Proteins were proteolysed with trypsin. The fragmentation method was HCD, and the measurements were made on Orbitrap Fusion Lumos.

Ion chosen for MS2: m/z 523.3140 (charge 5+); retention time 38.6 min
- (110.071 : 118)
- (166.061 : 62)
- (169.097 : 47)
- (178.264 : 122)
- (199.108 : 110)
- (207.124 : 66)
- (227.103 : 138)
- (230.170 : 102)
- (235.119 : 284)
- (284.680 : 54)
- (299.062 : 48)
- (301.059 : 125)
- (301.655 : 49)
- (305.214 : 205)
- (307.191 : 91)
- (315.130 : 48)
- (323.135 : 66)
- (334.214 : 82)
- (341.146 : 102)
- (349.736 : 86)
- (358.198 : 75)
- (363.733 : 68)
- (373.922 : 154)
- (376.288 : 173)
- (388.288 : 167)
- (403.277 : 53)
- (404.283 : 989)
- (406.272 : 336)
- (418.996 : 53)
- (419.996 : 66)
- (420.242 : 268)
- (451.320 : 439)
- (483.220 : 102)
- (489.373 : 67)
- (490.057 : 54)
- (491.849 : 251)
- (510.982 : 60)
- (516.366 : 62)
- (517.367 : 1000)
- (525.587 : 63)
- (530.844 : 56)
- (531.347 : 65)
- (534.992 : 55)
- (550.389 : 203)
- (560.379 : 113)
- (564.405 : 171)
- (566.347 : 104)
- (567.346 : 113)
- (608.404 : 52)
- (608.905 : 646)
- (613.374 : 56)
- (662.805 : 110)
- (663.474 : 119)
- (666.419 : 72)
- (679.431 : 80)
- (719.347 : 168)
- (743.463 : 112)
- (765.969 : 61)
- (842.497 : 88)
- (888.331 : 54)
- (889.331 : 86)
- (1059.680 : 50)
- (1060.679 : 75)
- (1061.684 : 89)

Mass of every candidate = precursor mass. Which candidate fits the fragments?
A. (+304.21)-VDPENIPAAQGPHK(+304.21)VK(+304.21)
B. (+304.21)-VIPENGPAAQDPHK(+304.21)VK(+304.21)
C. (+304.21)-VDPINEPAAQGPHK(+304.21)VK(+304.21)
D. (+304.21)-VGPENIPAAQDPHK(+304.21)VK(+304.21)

Selected: B, (+304.21)-VIPENGPAAQDPHK(+304.21)VK(+304.21). Ion types: b and y; matched: 8 for A, 13 for B, 8 for C and 11 for D.

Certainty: 99%
Annotation: 517.367 -> b2, 404.283 -> b1, 608.905 -> y5++, 451.320 -> y1, 406.272 -> y5+++, 235.119 -> int. PH, 491.849 -> y3++, 305.214 -> tag ion, 550.389 -> y2, 376.288 -> a1, 373.922 -> y4+++, 227.103 -> int. PE, 110.071 -> imm(H), 560.379 -> y4++, 743.463 -> b4, 199.108 -> int. PE-CO, 341.146 -> int. PEN, 483.220 -> int. PAAQD, 666.419 -> y6++, 489.373 -> a2, 323.135 -> int. PEN-H2O, 207.124 -> int. PH-CO, 765.969 -> y8++, 510.982 -> y8+++, 315.130 -> int. AQD, 169.097 -> int. PA